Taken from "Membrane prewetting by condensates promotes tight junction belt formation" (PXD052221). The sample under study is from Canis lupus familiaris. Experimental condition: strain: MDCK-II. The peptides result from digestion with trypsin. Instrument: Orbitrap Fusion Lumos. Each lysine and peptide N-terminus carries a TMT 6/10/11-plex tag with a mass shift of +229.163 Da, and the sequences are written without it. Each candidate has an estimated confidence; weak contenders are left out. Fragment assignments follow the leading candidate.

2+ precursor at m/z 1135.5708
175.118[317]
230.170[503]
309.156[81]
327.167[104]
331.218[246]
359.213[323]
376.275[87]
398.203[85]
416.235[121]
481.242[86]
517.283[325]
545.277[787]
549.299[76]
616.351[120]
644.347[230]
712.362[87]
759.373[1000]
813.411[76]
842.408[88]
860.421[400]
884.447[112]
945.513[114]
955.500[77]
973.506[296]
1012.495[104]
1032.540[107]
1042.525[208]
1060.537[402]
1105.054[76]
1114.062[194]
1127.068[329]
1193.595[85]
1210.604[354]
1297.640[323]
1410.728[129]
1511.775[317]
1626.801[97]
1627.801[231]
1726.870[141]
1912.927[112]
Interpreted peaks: 175.118 [y1]; 549.299 [y5]; 712.362 [y6]; 813.411 [y7]; 884.447 [y8]; 1210.604 [y11]; 1297.640 [y12]; 1410.728 [y13]; 1511.775 [y14]; 1626.801 [y15]; 359.213 [b1]; 416.235 [b2]; 545.277 [b3]; 644.347 [b4]; 759.373 [b5]; 860.421 [b6]; 973.506 [b7]; 1060.537 [b8]; 842.408 [b6-H2O]; 955.500 [b7-H2O]; 1042.525 [b8-H2O]; 331.218 [a1]; 517.283 [a3]; 616.351 [a4]; 945.513 [a7]; 1032.540 [a8]; 1127.068 [precursor-NH3++]; 309.156 [PTQ-H2O internal]; 327.167 [PTQ internal]; 398.203 [PTQA internal]; 230.170 [cleaved tag]
Candidate: EGEVDTLSPTQATYSSSLR, confident
Modifications: only the fixed ones
Intensity explained: 88%
Cleavages seen: 13 of 18
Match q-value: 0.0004